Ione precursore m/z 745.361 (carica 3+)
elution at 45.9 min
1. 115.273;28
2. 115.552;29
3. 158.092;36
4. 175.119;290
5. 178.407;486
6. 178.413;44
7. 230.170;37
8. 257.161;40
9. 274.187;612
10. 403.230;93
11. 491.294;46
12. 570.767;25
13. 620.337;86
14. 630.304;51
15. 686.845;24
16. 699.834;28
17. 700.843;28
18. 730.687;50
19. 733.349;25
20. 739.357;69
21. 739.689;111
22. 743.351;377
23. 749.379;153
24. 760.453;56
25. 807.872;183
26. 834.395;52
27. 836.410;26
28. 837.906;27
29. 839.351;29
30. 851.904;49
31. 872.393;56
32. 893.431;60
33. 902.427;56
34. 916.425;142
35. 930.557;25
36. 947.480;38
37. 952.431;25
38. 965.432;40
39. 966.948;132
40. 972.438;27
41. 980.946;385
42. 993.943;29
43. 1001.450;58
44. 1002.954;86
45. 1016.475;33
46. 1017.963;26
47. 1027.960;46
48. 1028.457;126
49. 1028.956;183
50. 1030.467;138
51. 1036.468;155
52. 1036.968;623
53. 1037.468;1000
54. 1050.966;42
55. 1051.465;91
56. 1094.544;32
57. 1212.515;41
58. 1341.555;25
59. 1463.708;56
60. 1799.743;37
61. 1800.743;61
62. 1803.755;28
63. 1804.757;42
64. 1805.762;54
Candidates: unknown

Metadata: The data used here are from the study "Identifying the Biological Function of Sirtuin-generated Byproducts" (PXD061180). Sample species: Homo sapiens. Enzymatic digestion was performed using trypsin. Acquisition: HCD on Orbitrap Fusion Lumos.